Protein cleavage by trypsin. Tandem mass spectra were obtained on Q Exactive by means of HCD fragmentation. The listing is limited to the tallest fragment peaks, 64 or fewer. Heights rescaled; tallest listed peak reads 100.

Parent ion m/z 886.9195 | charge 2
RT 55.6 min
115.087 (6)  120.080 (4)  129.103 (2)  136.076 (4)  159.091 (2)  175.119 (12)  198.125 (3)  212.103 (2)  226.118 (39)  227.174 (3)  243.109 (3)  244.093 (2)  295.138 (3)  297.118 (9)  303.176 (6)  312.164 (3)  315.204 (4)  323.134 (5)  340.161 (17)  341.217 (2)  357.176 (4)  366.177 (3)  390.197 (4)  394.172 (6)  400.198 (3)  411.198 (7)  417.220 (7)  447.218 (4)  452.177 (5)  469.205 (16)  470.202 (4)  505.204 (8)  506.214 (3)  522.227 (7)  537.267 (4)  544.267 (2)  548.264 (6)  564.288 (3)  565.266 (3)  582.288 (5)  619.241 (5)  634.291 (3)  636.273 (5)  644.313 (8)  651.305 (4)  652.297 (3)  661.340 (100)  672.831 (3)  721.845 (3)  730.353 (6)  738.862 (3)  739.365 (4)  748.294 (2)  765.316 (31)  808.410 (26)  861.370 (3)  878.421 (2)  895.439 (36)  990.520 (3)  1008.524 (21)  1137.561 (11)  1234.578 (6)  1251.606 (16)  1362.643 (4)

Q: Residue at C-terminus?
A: It is arginine (R).

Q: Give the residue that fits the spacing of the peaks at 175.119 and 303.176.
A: The match is glutamine (Q): gap 128.057, residue mass 128.059.

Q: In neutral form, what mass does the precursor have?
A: Evaluating 2 × (m/z − 1.00728) gives 1771.824 Da.

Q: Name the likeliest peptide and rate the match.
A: (-17.03)-QANPQNELSFPFNQR
Confidence: 0.99

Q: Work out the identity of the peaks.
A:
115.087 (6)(unassigned)  120.080 (4)(imm F)  129.103 (2)(unassigned)  136.076 (4)(unassigned)  159.091 (2)(unassigned)  175.119 (12)(y1)  198.125 (3)(internal-PQ-28)  212.103 (2)(internal-NP)  226.118 (39)(internal-PQ)  227.174 (3)(unassigned)  243.109 (3)(internal-QN)  244.093 (2)(internal-NE)  295.138 (3)(unassigned)  297.118 (9)(b3)  303.176 (6)(y2)  312.164 (3)(unassigned)  315.204 (4)(unassigned)  323.134 (5)(unassigned)  340.161 (17)(internal-NPQ)  341.217 (2)(unassigned)  357.176 (4)(internal-NEL)  366.177 (3)(a4)  390.197 (4)(unassigned)  394.172 (6)(b4)  400.198 (3)(y3-17)  411.198 (7)(internal-ANPQ)  417.220 (7)(y3)  447.218 (4)(unassigned)  452.177 (5)(unassigned)  469.205 (16)(internal-PQNE)  470.202 (4)(unassigned)  505.204 (8)(b5-17)  506.214 (3)(unassigned)  522.227 (7)(b5)  537.267 (4)(unassigned)  544.267 (2)(unassigned)  548.264 (6)(unassigned)  564.288 (3)(y4)  565.266 (3)(unassigned)  582.288 (5)(internal-PQNEL)  619.241 (5)(b6-17)  634.291 (3)(unassigned)  636.273 (5)(b6)  644.313 (8)(y5-17)  651.305 (4)(unassigned)  652.297 (3)(unassigned)  661.340 (100)(y5)  672.831 (3)(unassigned)  721.845 (3)(unassigned)  730.353 (6)(y12-17^2)  738.862 (3)(y12^2)  739.365 (4)(y12^2 isotope)  748.294 (2)(b7-17)  765.316 (31)(b7)  808.410 (26)(y6)  861.370 (3)(b8-17)  878.421 (2)(unassigned)  895.439 (36)(y7)  990.520 (3)(y8-18)  1008.524 (21)(y8)  1137.561 (11)(y9)  1234.578 (6)(y10-17)  1251.606 (16)(y10)  1362.643 (4)(y11-17)

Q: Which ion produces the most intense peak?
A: m/z 661.340 is labelled y5, which refers to the last 5 residues (PFNQR), charge 1+.

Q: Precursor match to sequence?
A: The calculated m/z comes out at 886.9212, for an error of -1.9 ppm.